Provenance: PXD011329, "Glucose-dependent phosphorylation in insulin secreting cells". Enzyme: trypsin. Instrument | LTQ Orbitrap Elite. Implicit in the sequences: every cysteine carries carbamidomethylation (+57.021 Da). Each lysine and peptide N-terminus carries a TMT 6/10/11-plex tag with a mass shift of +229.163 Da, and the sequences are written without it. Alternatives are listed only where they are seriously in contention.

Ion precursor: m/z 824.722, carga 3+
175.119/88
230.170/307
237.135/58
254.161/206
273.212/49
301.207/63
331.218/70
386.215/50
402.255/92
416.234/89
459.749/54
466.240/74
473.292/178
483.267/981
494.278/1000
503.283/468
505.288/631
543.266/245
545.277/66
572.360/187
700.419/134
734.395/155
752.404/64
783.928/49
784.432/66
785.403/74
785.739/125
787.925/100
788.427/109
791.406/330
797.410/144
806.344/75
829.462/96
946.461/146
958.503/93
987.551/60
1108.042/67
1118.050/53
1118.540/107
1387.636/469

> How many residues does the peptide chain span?
The peptide has 21 residues.

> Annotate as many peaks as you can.
175.119 -> y1+ +R; 386.215 -> y4+ +PGG; 483.267 -> y5+ +P; 543.266 -> y10++; 331.218 -> b1+ +T; 402.255 -> b2+ +A; 473.292 -> b3+ +A; 572.360 -> b4+ +V; 700.419 -> b5+ +Q; 829.462 -> b6+ +E; 958.503 -> b7+ +E; 1118.540 -> b8+ +C; 1387.636 -> b11+ +GPD; 466.240 -> y5-NH3+; 734.395 -> y8-H3PO4+; 987.551 -> y10-H3PO4+; 494.278 -> y10-H3PO4++; 946.461 -> b16-H3PO4++; 254.161 -> int. PR; 230.170 -> whole tag

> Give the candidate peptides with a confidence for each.
1. TAAVQEECGPDPRPAT(+79.97)PPGGR | very strong

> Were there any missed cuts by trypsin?
Zero.